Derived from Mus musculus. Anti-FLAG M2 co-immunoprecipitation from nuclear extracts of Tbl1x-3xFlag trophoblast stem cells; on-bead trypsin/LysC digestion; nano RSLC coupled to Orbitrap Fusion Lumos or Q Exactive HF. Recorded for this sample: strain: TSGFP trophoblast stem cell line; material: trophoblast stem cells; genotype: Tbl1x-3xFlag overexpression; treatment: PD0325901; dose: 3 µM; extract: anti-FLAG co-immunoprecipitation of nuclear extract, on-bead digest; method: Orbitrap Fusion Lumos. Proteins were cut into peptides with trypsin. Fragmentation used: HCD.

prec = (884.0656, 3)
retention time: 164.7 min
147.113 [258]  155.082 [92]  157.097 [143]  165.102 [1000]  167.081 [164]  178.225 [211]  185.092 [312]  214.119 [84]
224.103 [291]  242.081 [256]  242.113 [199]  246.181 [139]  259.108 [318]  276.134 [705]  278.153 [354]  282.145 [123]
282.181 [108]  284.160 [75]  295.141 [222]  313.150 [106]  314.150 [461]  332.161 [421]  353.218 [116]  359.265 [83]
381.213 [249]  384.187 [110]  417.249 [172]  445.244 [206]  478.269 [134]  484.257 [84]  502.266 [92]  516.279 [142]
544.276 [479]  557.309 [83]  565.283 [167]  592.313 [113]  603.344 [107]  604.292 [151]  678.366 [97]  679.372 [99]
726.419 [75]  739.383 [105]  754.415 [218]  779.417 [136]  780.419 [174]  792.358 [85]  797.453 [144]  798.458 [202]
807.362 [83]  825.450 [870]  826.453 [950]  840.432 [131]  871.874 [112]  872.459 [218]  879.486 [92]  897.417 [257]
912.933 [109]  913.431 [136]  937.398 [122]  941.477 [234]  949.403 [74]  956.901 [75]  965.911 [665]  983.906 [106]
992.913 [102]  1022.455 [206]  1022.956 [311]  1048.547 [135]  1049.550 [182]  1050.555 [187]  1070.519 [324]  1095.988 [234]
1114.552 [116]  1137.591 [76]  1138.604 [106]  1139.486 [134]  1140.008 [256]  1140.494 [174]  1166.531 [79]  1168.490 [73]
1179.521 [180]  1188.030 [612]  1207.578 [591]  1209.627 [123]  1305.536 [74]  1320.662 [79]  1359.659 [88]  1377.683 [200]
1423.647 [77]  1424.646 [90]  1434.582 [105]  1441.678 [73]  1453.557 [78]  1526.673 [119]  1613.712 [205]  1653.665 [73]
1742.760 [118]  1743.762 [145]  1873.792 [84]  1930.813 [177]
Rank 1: FQPSFLGMESC(+45.99)GIHETTFNSIMK
Probability correct: 99%
PTMs: methylthio (MMTS) blocking on C11
Share of listed intensity explained: 44%
Backbone bonds with an ion: 19 of 22
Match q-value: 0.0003
Measured neutral mass: 2649.175 Da
Residues whose order the peaks leave open: F1-Q2, P3-S4, S20-I21
Interpreted peaks: b2 at 276.13, y17 2+ at 965.91, y21 2+ at 1188.03, y10 at 1207.58, int(PSF-H2O) at 314.15, int(PSF) at 332.16, y2 at 278.15, y9 at 1070.52, b2-NH3 at 259.11, y18 2+ iso1 at 1022.96, y1 at 147.11, y19 2+ at 1095.99, y8 at 941.48, int(QPS-H2O) at 295.14, int(PSFL) at 445.24, y18 2+ at 1022.46, y14 at 1613.71, y12 at 1377.68, y21-NH3 2+ at 1179.52, y17 at 1930.81, y10 2+ at 604.29, y15 iso1 at 1743.76, y4 at 478.27, y7 at 840.43, y16 2+ at 937.40, y13 at 1526.67, y15 at 1742.76, y5 at 592.31, y15 2+ at 871.87, int(QPS) at 313.15, y6 at 739.38, int(PSFLG) at 502.27, y21 3+ at 792.36, y16 at 1873.79, y14 2+ at 807.36, y11 at 1320.66, y17-H2O 2+ at 956.90